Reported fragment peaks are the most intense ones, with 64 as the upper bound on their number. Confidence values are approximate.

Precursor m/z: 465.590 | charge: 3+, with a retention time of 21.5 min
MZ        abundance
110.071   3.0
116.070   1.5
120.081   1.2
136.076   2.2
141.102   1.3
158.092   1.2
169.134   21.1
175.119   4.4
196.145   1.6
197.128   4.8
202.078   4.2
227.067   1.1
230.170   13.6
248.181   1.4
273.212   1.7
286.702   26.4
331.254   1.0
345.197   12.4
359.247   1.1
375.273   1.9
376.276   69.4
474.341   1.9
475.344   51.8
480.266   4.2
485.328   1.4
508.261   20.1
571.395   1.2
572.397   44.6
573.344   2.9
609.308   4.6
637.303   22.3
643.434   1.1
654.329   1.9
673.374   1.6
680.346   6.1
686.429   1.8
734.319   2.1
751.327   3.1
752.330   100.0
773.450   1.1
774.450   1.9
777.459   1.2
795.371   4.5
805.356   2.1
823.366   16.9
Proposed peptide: [+229.1629]-DYEDAPVK[+229.1629], 99%
Theoretical neutral mass: 1393.7495 Da
Precursor neutral mass: 1393.748 Da
Annotation: b4 at 752.330, y1 at 376.276, y2 at 475.344, y3 at 572.397, y3++ at 286.702, b3 at 637.303, int. PV-CO at 169.134, b2 at 508.261, b5 at 823.366, tag ion at 230.170, b1 at 345.197, int. PV at 197.128, a3 at 609.308, a5 at 795.371, a2 at 480.266, immonium Y at 136.076, b4-H2O at 734.319, b5-H2O at 805.356, y1-NH3 at 359.247, y4 at 643.434

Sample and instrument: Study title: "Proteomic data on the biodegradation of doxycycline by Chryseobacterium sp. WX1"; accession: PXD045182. Sample species: Chryseobacterium sp. P567. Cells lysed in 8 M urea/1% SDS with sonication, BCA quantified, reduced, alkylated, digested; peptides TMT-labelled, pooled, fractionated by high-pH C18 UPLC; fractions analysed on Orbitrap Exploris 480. Experimental condition: strain: WX1; material: cells; time: 24 h; medium: doxycycline degradation medium. Proteins were cut into peptides with trypsin. The fragmentation method was HCD, and the measurements were made on Orbitrap Exploris 480.